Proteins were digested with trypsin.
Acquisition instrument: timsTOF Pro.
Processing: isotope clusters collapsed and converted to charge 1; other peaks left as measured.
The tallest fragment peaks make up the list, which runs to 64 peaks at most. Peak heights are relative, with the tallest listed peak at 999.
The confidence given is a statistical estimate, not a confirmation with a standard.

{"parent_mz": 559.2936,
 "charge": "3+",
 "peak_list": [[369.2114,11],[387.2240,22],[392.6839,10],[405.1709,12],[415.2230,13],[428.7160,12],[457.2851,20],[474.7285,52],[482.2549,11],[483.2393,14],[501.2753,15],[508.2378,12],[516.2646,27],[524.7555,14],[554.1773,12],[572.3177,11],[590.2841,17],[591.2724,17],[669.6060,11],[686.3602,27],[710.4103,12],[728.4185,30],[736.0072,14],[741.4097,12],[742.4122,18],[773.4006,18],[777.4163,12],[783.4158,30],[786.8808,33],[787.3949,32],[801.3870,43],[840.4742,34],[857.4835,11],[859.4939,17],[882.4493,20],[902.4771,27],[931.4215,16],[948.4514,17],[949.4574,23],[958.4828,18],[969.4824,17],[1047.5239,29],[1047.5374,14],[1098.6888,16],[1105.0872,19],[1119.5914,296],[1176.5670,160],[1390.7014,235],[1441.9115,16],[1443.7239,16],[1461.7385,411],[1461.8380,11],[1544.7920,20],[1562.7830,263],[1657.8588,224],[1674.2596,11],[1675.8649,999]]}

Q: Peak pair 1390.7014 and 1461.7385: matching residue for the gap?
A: The spacing comes out at 71.0371. That corresponds to alanine (A), residue mass 71.0371.

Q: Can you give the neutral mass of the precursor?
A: 1674.859 Da, where the mass equals 3 times (m/z − 1.00728).

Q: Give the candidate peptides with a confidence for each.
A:
- LTAK(hib)EVFDNDGKPR - probable

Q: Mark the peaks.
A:
mz,ion
369.21,internal TAK(hib)-H2O
387.22,internal TAK(hib)
392.68,y7-NH3(2+)
415.22,internal AK(hib)E
457.29,y4
474.73,y8(2+)
516.26,internal TAK(hib)E
572.32,y5
686.36,y6
710.41,b6-H2O
728.42,b6
801.39,y7
857.48,b7-H2O
931.42,y8-NH3
948.45,y8
1047.52,y9
1176.57,y10
1390.70,y11
1443.72,y12-H2O
1461.74,y12
1562.78,y13
1675.86,p